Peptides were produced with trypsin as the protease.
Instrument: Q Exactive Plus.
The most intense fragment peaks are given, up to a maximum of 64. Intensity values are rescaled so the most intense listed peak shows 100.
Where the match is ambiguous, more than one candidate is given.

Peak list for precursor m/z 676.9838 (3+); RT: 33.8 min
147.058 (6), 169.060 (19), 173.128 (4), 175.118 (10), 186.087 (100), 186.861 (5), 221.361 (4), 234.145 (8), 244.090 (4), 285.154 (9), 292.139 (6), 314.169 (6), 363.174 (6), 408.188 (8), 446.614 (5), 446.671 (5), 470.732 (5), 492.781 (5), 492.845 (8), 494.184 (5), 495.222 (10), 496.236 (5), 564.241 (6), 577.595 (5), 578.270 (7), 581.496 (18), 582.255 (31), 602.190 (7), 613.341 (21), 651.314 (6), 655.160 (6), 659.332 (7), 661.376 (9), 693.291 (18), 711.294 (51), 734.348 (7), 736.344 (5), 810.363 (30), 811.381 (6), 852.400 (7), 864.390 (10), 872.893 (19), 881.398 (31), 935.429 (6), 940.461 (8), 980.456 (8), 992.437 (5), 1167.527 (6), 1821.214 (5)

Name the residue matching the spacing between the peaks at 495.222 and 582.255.
The difference is 87.033, which corresponds to serine (S), residue mass 87.032.

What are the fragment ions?
ion	m/z
y2	234.145
y3	408.188
y4	495.222
y5	582.255
y6	711.294
y7	810.363
y8	881.398
y11	1167.527
y17++	872.893
b2	186.087
b3	285.154
b8	734.348
b17++	811.381
y5-H2O	564.241
y6-H2O	693.291
y9-NH3	992.437
y9-H2O++	496.236
b2-NH3	169.060
b14-NH3++	651.314
internal PGH	292.139
internal PGHA	363.174
internal PGHASQ	578.270

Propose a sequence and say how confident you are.
GQVPGHASQGTQAVESSC[Propionamide]SK
Assignment confidence: 90%

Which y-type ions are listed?
y2, y3, y4, y5, y6, y7, y8, y11 and y17.

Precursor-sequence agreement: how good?
The deviation from the calculated m/z of 676.9850 is -1.7 ppm.

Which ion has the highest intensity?
Peak m/z 186.087 -> b2: the first 2 residues (GQ), charge 1+.

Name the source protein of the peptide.
Leucine zipper protein 1 (Luzp1, Q8R4U7), residues 544 to 563; it is shared, with other genes numbering 1.